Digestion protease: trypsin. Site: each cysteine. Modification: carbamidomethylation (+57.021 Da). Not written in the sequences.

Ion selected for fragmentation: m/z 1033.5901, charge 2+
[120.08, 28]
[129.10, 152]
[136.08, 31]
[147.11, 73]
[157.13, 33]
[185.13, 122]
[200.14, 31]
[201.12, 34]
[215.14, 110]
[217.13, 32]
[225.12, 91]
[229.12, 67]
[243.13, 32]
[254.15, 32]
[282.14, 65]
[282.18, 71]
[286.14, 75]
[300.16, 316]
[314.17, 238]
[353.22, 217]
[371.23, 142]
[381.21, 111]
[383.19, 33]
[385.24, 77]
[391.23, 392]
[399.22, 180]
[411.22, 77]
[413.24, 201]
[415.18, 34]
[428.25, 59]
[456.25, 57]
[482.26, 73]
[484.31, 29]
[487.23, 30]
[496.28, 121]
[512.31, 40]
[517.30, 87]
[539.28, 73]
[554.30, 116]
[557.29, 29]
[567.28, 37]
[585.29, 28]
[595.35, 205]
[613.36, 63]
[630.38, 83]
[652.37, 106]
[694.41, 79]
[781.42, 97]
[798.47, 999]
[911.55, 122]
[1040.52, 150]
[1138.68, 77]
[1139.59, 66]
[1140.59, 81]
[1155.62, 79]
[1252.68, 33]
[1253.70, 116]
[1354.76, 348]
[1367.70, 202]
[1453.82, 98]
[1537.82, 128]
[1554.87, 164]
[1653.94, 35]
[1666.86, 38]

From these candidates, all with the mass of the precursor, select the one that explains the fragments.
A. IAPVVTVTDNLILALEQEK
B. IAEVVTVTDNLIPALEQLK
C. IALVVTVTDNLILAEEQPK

B: IAEVVTVTDNLIPALEQLK. Count of matched b and y ions: 3 for A, 17 for B and 2 for C.

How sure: secure
Matched peaks: 147.11 (y1) | 517.30 (y4) | 630.38 (y5) | 798.47 (y7) | 911.55 (y8) | 1138.68 (y10) | 1253.70 (y11) | 1354.76 (y12) | 1453.82 (y13) | 1554.87 (y14) | 1653.94 (y15) | 185.13 (b2) | 314.17 (b3) | 413.24 (b4) | 512.31 (b5) | 613.36 (b6) | 1155.62 (b11) | 129.10 (y1-H2O) | 371.23 (y3-NH3) | 595.35 (b6-H2O) | 694.41 (b7-H2O) | 157.13 (a2) | 385.24 (a4) | 484.31 (a5) | 201.12 (VT internal) | 229.12 (EV internal) | 282.18 (IPA internal) | 411.22 (PALE internal) | 456.25 (DNLI internal) | 539.28 (PALEQ internal) | 652.37 (PALEQL internal)
Probable second peptide in the scan: ELGVEGIDLVCVNLYPFK [z=2] - 243.13 (b2) | 300.16 (b3) | 391.23 (y3) | 399.22 (b4) | 554.30 (y4) | 585.29 (b6) | 781.42 (y6) | 1040.52 (y8) | 1139.59 (y9) | 1367.70 (y11) | 1666.86 (y14)